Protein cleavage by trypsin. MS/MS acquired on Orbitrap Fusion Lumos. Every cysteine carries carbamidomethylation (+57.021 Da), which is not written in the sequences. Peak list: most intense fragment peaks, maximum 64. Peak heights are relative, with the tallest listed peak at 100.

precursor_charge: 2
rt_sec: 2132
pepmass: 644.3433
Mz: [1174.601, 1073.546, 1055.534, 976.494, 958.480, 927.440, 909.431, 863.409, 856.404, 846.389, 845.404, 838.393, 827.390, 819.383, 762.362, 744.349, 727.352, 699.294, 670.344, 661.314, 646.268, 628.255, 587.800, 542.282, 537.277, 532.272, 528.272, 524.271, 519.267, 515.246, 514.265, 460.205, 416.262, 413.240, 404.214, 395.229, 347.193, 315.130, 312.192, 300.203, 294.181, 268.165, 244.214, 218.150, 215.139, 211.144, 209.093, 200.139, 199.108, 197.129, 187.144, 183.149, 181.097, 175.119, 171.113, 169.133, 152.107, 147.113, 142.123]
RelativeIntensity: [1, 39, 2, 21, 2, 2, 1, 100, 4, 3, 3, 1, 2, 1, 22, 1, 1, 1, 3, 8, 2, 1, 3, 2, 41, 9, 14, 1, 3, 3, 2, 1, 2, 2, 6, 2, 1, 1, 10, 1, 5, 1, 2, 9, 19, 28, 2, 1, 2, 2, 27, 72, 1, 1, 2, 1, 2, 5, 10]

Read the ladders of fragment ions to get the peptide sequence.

The uncharged mass of the precursor at m/z 644.3433 (2+) is 1286.672 Da.

y series, C-terminal end first, starting from the mass of water plus a proton (19.018):
y1 147.113: +128.095 = K
y2 218.150: +71.037 = A
y3 347.193: +129.043 = E
y4 404.214: +57.021 = G
y5 532.272: +128.058 = Q
y6 661.314: +129.042 = E
y7 762.362: +101.048 = T
y8 863.409: +101.047 = T
y9 976.494: +113.085 = L/I
y10 1073.546: +97.052 = P
y11 1174.601: +101.055 = T
Gap from the last y ion to MH+: 113.08 = L/I

b ions read from the N-terminal end; the starting point is a proton (1.007):
b2 215.139: +214.132 = perhaps L/I + T (order unknown)
b3 312.192: +97.053 = P

The peptide comes out as ITPITTEQGEAK, calculated mass 1286.672 Da. Note that the steps do not separate L from I.

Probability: 0.99
Annotated peaks: y1 147.11 | int(TP-CO) 171.11 | int(TP-H2O) 181.10 | int(PI-CO) 183.15 | a2 187.14 | b2-H2O 197.13 | int(TP) 199.11 | y2-H2O 200.14 | int(PI) 211.14 | b2 215.14 | y2 218.15 | b3-H2O 294.18 | b3 312.19 | int(EQG) 315.13 | y3 347.19 | y4 404.21 | int(TPIT) 413.24 | int(TTEQ) 460.21 | y5-H2O 514.27 | y5-NH3 515.25 | y10-H2O++ 528.27 | y5 532.27 | y10++ 537.28 | int(PITTE) 542.28 | y11++ 587.80 | y6 661.31 | int(PITTEQ) 670.34 | y7-H2O 744.35 | y7 762.36 | y8-H2O 845.40 | y8-NH3 846.39 | y8 863.41 | y9-H2O 958.48 | y9 976.49 | y10-H2O 1055.53 | y10 1073.55 | y11 1174.60